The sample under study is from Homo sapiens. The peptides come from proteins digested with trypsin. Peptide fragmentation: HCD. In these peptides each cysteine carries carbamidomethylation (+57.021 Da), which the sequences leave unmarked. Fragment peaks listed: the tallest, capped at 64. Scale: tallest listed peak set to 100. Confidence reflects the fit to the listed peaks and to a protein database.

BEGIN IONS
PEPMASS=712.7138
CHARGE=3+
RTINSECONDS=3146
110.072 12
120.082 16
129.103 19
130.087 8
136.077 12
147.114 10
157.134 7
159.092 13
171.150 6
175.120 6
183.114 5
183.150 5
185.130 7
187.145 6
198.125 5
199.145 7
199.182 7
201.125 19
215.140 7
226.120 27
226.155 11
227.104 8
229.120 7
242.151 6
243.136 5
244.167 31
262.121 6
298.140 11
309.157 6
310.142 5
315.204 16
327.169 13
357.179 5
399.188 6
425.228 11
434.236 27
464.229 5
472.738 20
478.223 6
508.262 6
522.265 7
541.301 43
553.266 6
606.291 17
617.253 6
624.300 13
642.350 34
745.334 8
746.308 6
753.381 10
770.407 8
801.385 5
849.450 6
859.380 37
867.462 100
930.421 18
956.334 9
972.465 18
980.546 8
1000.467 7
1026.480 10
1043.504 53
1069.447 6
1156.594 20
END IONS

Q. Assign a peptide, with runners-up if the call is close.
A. LESHMFNIAILPQTPEAPK
Chance of being right: 0.99

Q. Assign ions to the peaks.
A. [(867.462, "y8"), (1043.504, "b9"), (541.301, "y5"), (859.380, "b7"), (642.350, "y6"), (244.167, "y2"), (226.120, "internal-PQ"), (434.236, "y8++"), (1156.594, "b10"), (129.103, "y1-H2O"), (972.465, "b8"), (315.204, "y3"), (120.082, "imm. F"), (327.169, "internal-PQT"), (624.300, "internal-PQTPEA"), (110.072, "imm. H"), (298.140, "internal-PEA"), (425.228, "y8-H2O++"), (226.155, "y2-H2O"), (753.381, "y7-NH3"), (147.114, "y1"), (1026.480, "b9-NH3"), (227.104, "internal-PE"), (770.407, "y7"), (980.546, "y9"), (130.087, "y1-NH3"), (745.334, "b6"), (185.130, "internal-IA"), (157.134, "internal-IA-CO"), (215.140, "a2"), (553.266, "internal-PQTPE"), (309.157, "internal-PQT-H2O"), (399.188, "internal-TPEA"), (478.223, "b8-NH3++"), (849.450, "y8-H2O"), (262.121, "internal-FN"), (243.136, "b2"), (198.125, "internal-PQ-CO")]